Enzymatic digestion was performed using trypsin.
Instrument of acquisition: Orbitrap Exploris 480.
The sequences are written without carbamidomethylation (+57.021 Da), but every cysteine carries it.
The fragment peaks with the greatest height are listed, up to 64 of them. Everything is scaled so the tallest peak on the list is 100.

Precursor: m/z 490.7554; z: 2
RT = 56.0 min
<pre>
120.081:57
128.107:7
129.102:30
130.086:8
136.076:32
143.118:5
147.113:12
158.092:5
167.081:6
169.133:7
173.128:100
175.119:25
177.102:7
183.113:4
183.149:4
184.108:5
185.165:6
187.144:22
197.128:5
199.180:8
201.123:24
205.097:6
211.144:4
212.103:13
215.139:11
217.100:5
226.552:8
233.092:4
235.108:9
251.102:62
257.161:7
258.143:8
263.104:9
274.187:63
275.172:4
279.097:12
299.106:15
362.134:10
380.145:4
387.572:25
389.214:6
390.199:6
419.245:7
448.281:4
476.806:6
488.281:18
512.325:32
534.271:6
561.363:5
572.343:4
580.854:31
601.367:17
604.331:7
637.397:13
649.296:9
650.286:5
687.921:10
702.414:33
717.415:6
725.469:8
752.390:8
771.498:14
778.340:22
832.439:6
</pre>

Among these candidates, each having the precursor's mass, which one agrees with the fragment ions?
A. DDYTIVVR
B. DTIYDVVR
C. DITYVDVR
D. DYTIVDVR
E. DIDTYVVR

DYTIVDVR, listed as D. Counting the matched b and y ions gives 2 for A, 3 for B, 5 for C, 8 for D and 3 for E.

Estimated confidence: very strong, 99%
Ion assignments: 175.119 [y(1)]; 274.187 [y(2)]; 389.214 [y(3)]; 488.281 [y(4)]; 601.367 [y(5)]; 702.414 [y(6)]; 279.097 [b(2)]; 380.145 [b(3)]; 158.092 [y(1)-NH3]; 257.161 [y(2)-NH3]; 362.134 [b(3)-H2O]; 251.102 [a(2)]; 136.076 [immonium Y]